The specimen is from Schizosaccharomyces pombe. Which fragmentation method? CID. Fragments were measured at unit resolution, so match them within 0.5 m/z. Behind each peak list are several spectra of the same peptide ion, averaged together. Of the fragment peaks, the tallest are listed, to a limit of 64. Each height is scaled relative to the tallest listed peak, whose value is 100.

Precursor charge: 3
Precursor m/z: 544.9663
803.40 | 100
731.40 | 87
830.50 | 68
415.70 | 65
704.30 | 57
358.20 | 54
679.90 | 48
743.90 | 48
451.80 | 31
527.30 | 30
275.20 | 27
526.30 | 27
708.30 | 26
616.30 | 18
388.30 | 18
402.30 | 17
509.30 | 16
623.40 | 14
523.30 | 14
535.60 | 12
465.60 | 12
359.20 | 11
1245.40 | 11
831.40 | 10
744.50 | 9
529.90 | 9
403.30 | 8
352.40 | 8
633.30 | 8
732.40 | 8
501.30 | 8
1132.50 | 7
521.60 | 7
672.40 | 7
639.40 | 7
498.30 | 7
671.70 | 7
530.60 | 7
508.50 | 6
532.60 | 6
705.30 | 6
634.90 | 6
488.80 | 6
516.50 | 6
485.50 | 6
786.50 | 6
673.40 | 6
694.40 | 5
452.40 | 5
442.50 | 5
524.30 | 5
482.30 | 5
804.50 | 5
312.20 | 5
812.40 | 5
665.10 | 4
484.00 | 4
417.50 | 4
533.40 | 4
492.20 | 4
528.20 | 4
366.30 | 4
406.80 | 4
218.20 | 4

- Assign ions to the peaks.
  y(2) (218.20); y(3) (275.20); y(4) (388.30); y(5) (501.30); y(7) (731.40); y(7)++ (366.30); y(8) (830.50); y(8)++ (415.70); y(9)++ (465.60); b(5) (633.30); b(6) (704.30); b(7) (803.40); b(7)++ (402.30); b(8)++ (451.80); b(9)++ (509.30); b(10) (1132.50); b(11)++ (623.40); b(12)++ (679.90); b(13)++ (708.30); b(14)++ (743.90); y(8)-H2O (812.40); y(8)-H2O++ (406.80); y(6) or b(5)-NH3 (616.30); b(6) isotope (705.30); y(7) isotope (732.40); b(7) isotope (804.50); y(8) isotope (831.40)

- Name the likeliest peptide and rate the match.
  YQLVEAVVDDLIGAK
P(correct): 99%

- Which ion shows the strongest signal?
  m/z 803.40 is identified as b(7), representing the first 7 residues (YQLVEAV), charge 1+.

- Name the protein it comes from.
  Nucleoporin nup132 (nup132, Q9UTH0), residues 956 to 970.

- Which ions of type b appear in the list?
  b5, b6, b7, b8, b9, b10, b11, b12, b13 and b14.